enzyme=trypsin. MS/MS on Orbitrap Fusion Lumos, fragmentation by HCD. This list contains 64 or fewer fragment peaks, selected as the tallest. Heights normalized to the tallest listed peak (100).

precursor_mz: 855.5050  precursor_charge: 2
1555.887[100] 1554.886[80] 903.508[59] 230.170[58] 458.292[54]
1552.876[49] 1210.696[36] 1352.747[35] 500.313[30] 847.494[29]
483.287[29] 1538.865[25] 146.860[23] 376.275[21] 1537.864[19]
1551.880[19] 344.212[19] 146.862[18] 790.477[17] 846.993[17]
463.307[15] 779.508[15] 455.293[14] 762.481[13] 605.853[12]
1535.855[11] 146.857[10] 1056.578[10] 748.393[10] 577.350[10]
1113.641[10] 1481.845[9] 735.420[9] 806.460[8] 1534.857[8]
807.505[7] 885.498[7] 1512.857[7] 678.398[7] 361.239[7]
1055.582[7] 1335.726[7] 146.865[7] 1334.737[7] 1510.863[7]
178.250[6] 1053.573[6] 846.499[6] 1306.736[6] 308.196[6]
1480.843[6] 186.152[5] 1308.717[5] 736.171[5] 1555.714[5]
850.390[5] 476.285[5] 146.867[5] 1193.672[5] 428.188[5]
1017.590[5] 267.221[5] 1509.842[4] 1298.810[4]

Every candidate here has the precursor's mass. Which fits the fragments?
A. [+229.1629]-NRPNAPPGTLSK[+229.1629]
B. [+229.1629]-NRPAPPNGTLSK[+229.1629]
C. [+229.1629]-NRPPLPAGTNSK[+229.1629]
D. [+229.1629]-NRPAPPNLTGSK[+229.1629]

Answer: C

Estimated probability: 99%
Matched peaks: y1 = 376.275, y2 = 463.307, y3 = 577.350, y4 = 678.398, y5 = 735.420, y6 = 806.460, y7 = 903.508, y9 = 1113.641, y10 = 1210.696, y10^2 = 605.853, b1 = 344.212, b2 = 500.313, b5 = 807.505, b11 = 1334.737, y7-18 = 885.498, y10-17 = 1193.672, b2-17 = 483.287, b5-17 = 790.477, a5 = 779.508, a11 = 1306.736, parent-18^2 = 846.499, parent-17^2 = 846.993, int(PPL) = 308.196, int(PPLPA) = 476.285, intact tag = 230.170, parent-17^2 iso1 = 847.494, b11 iso1 = 1335.726